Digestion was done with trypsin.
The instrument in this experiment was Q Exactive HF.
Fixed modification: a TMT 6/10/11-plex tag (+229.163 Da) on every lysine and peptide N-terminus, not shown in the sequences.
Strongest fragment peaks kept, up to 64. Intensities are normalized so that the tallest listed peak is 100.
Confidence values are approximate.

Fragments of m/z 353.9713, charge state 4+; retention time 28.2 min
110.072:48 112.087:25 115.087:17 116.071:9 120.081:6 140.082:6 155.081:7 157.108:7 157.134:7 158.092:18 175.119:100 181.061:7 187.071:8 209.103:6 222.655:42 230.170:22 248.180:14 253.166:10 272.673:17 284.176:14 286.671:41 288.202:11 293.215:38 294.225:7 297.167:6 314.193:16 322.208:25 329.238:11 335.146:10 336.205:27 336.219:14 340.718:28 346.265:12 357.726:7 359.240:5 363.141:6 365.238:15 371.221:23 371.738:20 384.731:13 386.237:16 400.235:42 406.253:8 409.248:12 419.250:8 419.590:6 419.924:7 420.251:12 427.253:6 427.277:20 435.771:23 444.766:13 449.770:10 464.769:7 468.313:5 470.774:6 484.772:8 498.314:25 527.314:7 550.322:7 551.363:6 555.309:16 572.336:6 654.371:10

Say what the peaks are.
112.087 immonium R-NH3 | 157.108 y(1)-H2O | 158.092 y(1)-NH3 | 175.119 y(1) | 222.655 y(3)++ | 230.170 intact tag | 314.193 y(2)-NH3 | 329.238 b(1) | 336.205 b(4)++ | 336.219 y(6)++ | 371.738 y(7)++ | 400.235 b(6)++ | 427.253 y(8)-H2O++ | 427.277 y(3)-NH3 | 449.770 b(7)++ | 464.769 y(9)++ | 468.313 b(2)-NH3 | 498.314 y(4)-NH3 | 654.371 b(4)-NH3

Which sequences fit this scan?
VRGEAGVALRR (99%)

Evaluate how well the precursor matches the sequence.
With a calculated m/z of 353.9716, the error comes to -1.0 ppm.

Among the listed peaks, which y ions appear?
y1, y3, y6, y7 and y9.